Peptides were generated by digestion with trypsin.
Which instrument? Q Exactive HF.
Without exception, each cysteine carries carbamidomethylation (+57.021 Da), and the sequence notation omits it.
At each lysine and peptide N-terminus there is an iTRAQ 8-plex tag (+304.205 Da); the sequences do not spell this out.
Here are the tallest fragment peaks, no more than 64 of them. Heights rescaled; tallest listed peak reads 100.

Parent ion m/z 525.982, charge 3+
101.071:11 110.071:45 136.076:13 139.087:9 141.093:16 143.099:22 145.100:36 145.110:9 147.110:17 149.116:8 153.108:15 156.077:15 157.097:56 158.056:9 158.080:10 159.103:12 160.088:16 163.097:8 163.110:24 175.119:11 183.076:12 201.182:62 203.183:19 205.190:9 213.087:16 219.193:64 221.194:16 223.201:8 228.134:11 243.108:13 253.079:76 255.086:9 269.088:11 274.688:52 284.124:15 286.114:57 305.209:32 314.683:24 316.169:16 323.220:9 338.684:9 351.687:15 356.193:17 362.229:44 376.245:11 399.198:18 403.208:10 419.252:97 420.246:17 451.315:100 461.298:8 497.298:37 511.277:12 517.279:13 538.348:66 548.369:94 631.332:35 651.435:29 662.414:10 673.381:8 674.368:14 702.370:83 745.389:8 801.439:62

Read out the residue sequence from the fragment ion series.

For precursor m/z 525.982 and charge 3+: neutral mass 1574.924 Da.

y fragments, read from the C-terminus, starting with one water and one proton (19.018):
y1 451.315: +432.297 = K(+304.21)
y2 548.369: +97.054 = P
y3 662.414: +114.045 = N
From the last y ion to the whole peptide (MH+): 913.52 = an unresolved gap

We read the b series from the N-terminus, starting from a proton (1.007):
b1 419.252: +418.245 = N with the terminal +304.21
b3 631.332: +212.080 = possibly D + P
b4 702.370: +71.038 = A
b5 801.439: +99.069 = V

Across the two ladders, b 801.439 to the complement of y 662.414: 113.09 = L/I

Result: N[212.080 Da]AVLNPK, incomplete where a mass is shown. Any L could be I.

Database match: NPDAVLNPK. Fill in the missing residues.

The gap of 212.080 is PD, calculated 212.080.
The whole peptide comes to 1574.924 Da, against 1574.924 measured.

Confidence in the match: confident, 99%
Fragment matches: 274.688 y2^2+, 284.124 int(PDA), 305.209 tag ion, 419.252 b1, 451.315 y1, 548.369 y2, 631.332 b3, 662.414 y3, 702.370 b4, 801.439 b5